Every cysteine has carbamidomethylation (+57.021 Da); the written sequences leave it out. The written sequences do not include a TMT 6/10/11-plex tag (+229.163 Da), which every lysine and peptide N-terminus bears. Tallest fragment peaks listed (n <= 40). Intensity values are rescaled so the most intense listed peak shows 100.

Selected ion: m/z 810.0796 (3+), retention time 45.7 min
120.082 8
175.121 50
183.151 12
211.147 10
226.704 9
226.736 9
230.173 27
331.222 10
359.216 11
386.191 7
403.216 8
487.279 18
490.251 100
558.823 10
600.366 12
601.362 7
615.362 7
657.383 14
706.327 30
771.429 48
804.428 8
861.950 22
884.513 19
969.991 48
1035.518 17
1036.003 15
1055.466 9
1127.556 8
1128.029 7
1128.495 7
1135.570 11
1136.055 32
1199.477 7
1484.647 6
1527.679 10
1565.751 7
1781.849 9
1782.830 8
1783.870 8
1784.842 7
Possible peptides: no reliable match
Neutral mass: 2427.217 Da

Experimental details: The sample comes from Arabidopsis thaliana. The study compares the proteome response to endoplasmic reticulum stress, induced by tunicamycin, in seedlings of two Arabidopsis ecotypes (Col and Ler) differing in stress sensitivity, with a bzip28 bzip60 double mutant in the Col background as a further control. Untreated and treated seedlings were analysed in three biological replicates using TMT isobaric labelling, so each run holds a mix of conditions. Sample details: material: whole seedlings. Digestion enzyme: trypsin. The mass spectrometer used was Q Exactive, with HCD as the fragmentation method.